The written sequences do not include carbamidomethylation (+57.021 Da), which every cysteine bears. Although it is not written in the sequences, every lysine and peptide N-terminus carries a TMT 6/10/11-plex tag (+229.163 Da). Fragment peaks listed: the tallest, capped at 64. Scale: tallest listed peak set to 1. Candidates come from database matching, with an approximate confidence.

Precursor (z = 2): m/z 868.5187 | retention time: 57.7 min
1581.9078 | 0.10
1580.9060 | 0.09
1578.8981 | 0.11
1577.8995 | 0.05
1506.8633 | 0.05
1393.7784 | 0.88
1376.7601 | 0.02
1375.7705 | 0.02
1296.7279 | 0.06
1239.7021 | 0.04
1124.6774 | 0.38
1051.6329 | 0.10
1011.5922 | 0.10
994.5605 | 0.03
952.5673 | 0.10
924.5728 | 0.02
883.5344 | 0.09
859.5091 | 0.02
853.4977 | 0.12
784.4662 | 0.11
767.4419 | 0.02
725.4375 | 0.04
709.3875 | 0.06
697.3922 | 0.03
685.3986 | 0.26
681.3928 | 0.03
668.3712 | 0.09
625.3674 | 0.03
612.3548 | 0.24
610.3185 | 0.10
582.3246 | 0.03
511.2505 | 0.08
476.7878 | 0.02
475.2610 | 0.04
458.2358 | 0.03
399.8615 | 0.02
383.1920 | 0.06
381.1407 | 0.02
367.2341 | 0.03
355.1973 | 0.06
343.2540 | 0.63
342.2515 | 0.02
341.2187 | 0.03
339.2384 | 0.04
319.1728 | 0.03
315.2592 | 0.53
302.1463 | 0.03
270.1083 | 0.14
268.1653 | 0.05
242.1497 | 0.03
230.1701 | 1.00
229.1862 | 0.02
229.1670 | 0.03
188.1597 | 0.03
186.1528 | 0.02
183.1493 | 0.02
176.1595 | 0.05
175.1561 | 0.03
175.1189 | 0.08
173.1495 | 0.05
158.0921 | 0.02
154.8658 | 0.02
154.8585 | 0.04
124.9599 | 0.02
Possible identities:
- LPGDIQVVPIGVGSR (secure)
Modifications: only the fixed ones
Formula: C75[13C]4H135N20[15N]O22
Calculated mass: 1735.0195 Da
Error: +1.9 ppm
Order not fixed by the main ion series: P9-I10, G11-V12, G13-S14
Marked peaks: 175.1189 -> y1; 319.1728 -> y3; 475.2610 -> y5; 685.3986 -> y7; 784.4662 -> y8; 883.5344 -> y9; 1011.5922 -> y10; 1124.6774 -> y11; 1239.7021 -> y12; 1296.7279 -> y13; 1393.7784 -> y14; 697.3922 -> y14²⁺; 343.2540 -> b1; 612.3548 -> b4; 725.4375 -> b5; 853.4977 -> b6; 952.5673 -> b7; 1051.6329 -> b8; 158.0921 -> y1-NH3; 302.1463 -> y3-NH3; 458.2358 -> y5-NH3; 668.3712 -> y7-NH3; 767.4419 -> y8-NH3; 994.5605 -> y10-NH3; 1375.7705 -> y14-H2O; 1376.7601 -> y14-NH3; 315.2592 -> a1; 924.5728 -> a7; 859.5091 -> prec-H2O²⁺; 242.1497 -> internal-IQ; 268.1653 -> internal-PIG; 270.1083 -> internal-PGD; 341.2187 -> internal-IQV; 367.2341 -> internal-VPIG; 383.1920 -> internal-PGDI; 511.2505 -> internal-PGDIQ; 610.3185 -> internal-PGDIQV; 230.1701 -> whole tag

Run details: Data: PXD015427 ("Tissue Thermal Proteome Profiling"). Taxon: Rattus norvegicus. Cleaved with trypsin. Instrument: Q Exactive, HCD.